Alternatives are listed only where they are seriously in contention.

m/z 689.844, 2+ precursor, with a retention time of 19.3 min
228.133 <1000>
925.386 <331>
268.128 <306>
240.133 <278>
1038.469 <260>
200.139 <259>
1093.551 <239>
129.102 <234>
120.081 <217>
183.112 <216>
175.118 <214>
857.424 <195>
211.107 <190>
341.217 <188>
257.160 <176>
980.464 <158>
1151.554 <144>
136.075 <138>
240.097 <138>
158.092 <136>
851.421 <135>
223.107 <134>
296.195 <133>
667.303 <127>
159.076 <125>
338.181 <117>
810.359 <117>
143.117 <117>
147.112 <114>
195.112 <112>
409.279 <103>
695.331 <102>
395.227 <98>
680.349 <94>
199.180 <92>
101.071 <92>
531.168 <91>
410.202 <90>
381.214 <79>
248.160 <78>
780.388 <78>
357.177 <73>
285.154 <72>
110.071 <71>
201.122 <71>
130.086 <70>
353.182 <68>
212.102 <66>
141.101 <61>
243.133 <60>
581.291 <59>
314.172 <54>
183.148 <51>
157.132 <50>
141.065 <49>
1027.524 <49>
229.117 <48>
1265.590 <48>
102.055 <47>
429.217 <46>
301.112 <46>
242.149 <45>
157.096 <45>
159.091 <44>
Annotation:
147.112: y_1 +K
248.160: y_2 +T
395.227: y_3 +F
581.291: y_4 +E[Carbamidomethyl]
695.331: y_5 +N
810.359: y_6 +D
925.386: y_7 +D
1038.469: y_8 +L
1151.554: y_9 +L
1265.590: y_10 +N
228.133: b_2 +IN
341.217: b_3 +L
129.102: y_1-H2O
130.086: y_1-NH3
211.107: b_2-NH3
780.388: b_7-H2O
200.139: a_2
531.168: internal DDNE[Carbamidomethyl]
120.081: imm. F
Peptide candidates: {"INLLDDNE[Carbamidomethyl]FTK": 0.90}
Elemental formula: C60H95N15O22
Monoisotopic mass: 1377.6776 Da
Matched intensity: 43%
Bond coverage: 10 of 10

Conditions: Protein cleavage by trypsin. Instrument: Q Exactive HF (fragmentation by HCD).